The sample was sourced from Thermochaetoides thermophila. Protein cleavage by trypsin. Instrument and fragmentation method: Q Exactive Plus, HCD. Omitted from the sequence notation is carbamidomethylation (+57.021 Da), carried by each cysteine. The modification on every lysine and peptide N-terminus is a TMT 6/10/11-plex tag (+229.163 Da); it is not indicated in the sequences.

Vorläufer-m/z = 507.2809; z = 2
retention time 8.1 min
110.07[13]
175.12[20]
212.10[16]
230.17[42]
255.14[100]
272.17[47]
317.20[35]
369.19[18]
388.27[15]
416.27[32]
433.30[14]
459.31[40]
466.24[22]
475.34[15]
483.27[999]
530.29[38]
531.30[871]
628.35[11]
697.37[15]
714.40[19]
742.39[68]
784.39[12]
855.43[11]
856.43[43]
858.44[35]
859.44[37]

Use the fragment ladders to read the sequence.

The neutral mass is 1012.547 Da for the 2+ precursor at m/z 507.2809.

y ladder from the C-terminus, baseline water + proton = 19.018:
y1 175.12: +156.10 = R
y2 272.17: +97.05 = P
y4 483.27: +211.10 = a gap consistent with N + P
y6 697.37: +214.10 = a gap consistent with D + V
MH+ exceeds the last y ion by 316.18, corresponding to S with the terminal +229.16

b ladder, starting at 1.007 for a proton, read from the N-terminus:
b1 317.20: +316.19 = S with the terminal +229.16
b2 416.27: +99.07 = V
b3 531.30: +115.03 = D
b4 628.35: +97.05 = P
b5 742.39: +114.04 = N
What remains between the final b ion and the whole peptide (MH+, less water)? 253.15 = a gap consistent with P + R

Spectrum assigned to SVDPNPR (calc. 1012.550 Da).

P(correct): 0.99
Peak identities: y1 175.12; y2 272.17; y4 483.27; y6 697.37; b1 317.20; b2 416.27; b3 531.30; b4 628.35; b5 742.39; y2-NH3 255.14; y3-NH3 369.19; y4-NH3 466.24; a2 388.27; a5 714.40; PN internal 212.10; tag ion 230.17